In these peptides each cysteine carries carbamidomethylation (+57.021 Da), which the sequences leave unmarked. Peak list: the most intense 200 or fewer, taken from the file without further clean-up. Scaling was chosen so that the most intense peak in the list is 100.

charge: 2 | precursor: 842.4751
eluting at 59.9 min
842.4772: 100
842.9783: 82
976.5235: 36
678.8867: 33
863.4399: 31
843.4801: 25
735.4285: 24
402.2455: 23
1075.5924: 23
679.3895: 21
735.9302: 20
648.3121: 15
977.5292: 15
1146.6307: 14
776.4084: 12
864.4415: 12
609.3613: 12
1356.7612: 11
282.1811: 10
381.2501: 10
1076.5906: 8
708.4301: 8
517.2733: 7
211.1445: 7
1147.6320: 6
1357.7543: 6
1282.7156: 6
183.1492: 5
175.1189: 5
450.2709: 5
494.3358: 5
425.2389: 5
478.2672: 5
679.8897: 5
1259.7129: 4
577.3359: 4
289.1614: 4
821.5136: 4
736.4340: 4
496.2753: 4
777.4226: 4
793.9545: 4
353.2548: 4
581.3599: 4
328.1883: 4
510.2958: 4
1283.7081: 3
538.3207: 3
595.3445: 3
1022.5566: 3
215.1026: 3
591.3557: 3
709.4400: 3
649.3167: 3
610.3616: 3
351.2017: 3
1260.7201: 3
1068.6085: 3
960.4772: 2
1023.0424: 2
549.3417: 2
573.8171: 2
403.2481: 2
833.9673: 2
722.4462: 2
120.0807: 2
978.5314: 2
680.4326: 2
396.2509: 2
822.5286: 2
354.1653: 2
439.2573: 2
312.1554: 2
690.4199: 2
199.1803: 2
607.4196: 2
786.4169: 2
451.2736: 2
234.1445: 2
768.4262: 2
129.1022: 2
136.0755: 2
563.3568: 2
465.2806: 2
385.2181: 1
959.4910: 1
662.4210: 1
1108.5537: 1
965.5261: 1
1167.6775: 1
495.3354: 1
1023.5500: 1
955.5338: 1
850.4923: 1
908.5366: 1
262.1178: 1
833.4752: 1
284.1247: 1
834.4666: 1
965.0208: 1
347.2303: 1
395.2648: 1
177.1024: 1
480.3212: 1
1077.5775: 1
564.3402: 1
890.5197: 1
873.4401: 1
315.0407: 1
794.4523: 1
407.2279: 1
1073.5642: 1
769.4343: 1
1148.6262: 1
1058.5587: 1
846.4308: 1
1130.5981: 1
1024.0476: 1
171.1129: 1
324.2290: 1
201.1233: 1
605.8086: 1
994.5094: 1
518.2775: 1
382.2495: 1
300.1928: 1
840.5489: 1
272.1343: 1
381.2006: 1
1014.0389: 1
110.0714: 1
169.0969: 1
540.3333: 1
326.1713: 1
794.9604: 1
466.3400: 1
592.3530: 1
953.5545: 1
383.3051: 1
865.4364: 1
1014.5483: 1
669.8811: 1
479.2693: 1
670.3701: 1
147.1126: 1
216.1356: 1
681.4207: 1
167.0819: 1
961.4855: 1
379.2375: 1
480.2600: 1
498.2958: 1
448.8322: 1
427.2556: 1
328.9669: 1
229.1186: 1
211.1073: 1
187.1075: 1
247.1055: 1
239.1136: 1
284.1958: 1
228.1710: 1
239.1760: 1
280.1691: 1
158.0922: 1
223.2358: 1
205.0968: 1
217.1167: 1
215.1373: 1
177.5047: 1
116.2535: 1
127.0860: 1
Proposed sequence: VDLPLAVLSKMDINR
Confidence: confident, 99%
Elemental formula: C74H130N20O22S
Theoretical neutral mass: 1682.9389 Da
Error: -1.9 ppm
Intensity explained: 84%
Source protein: dCTP pyrophosphatase 1 (DCTPP1, Q9H773)
Protein's organism: Homo sapiens
Measured neutral mass: 1682.936 Da
Fragment matches: prec^2 = 842.4772, prec^2 iso1 = 842.9783, y8 = 976.5235, y12^2 = 678.8867, y7 = 863.4399, prec^2 iso2 = 843.4801, y13^2 = 735.4285, y3 = 402.2455, y9 = 1075.5924, y12^2 iso1 = 679.3895, y13^2 iso1 = 735.9302, y5 = 648.3121, y8 iso1 = 977.5292, y10 = 1146.6307, y6 = 776.4084, y7 iso1 = 864.4415, b6 = 609.3613, y12 = 1356.7612, internal PLA = 282.1811, internal PLAV = 381.2501, y9 iso1 = 1076.5906, b7 = 708.4301, y4 = 517.2733, internal LP = 211.1445, y10 iso1 = 1147.6320, y12 iso1 = 1357.7543, b12 = 1282.7156, internal LP-CO = 183.1492, y1 = 175.1189, internal PLAVL = 494.3358, b4 = 425.2389, y12^2 iso2 = 679.8897, y11 = 1259.7129, y2 = 289.1614, b8 = 821.5136, y13^2 iso2 = 736.4340, b3 = 328.1883, b12 iso1 = 1283.7081, b5 = 538.3207, b2 = 215.1026, b6-H2O = 591.3557, b7 iso1 = 709.4400, y5 iso1 = 649.3167, b6 iso1 = 610.3616, y11 iso1 = 1260.7201, y10^2 = 573.8171, y3 iso1 = 403.2481, prec-NH3^2 = 833.9673, y8 iso2 = 978.5314, a7 = 680.4326, internal DLPL = 439.2573, b7-H2O = 690.4199, y3-NH3 = 385.2181, y8-NH3 = 959.4910, b11 = 1167.6775, internal PLAVL iso1 = 495.3354, b9 = 908.5366, prec-H2O^2 = 833.4752, prec-NH3^2 iso1 = 834.4666, internal LPLA = 395.2648, b4-H2O = 407.2279, y10 iso2 = 1148.6262, y9-NH3 = 1058.5587, internal AV = 171.1129, internal LPL = 324.2290, internal LS = 201.1233, y4 iso1 = 518.2775, internal PLAV iso1 = 382.2495, a3 = 300.1928, y2-NH3 = 272.1343, internal DLP = 326.1713, y12-H2O^2 = 669.8811, y12-NH3^2 = 670.3701, internal SK = 216.1356, internal DL = 229.1186, a2 = 187.1075, internal LAV = 284.1958, y1-NH3 = 158.0922

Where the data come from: Sample origin: Homo sapiens. The sample was digested using trypsin. Fragmentation used: HCD.